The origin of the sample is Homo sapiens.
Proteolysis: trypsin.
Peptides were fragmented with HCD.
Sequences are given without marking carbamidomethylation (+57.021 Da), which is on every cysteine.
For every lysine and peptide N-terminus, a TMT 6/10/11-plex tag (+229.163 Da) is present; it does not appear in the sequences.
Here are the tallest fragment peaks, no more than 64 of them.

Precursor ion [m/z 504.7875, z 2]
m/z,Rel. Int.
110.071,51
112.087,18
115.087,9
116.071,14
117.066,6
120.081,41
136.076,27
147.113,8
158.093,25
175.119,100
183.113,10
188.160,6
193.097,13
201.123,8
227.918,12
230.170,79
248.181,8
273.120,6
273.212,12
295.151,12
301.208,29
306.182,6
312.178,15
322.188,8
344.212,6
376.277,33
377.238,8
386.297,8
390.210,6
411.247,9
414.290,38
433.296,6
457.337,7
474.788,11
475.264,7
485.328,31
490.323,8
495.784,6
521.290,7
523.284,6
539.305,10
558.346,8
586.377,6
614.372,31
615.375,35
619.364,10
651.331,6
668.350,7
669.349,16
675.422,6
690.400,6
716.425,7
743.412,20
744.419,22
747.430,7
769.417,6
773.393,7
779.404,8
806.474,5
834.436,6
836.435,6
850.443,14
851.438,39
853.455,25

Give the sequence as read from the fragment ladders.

The precursor at m/z 504.7875 with charge 2+ has a neutral mass of 1007.560 Da.

The b-ion series, read from the N-terminus, with a start of 1.007 (one proton):
b1 377.238: +376.231 = F with the terminal +229.16
b2 490.323: +113.085 = L/I
b3 619.364: +129.041 = E
b4 690.400: +71.036 = A
b5 747.430: +57.030 = G
MH+ minus water minus the last b ion: 243.13 = a gap, perhaps R + S

These steps get as far as FLEAG<gap 243.13>, leaving the gaps open. Any L could be I.

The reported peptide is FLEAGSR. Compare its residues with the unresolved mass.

243.13: SR, 243.133 by calculation
Whole peptide: calculated 1007.560 Da, measured 1007.560.

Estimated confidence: 95%
Peak identities:
ion	m/z
R-NH3 immonium	112.087
F immonium	120.081
y1-NH3+	158.093
y1+	175.119
cleaved tag	230.170
b1+	377.238
y4+	390.210
b2+	490.323
precursor-H2O++	495.784
b3+	619.364
b4+	690.400
b5+	747.430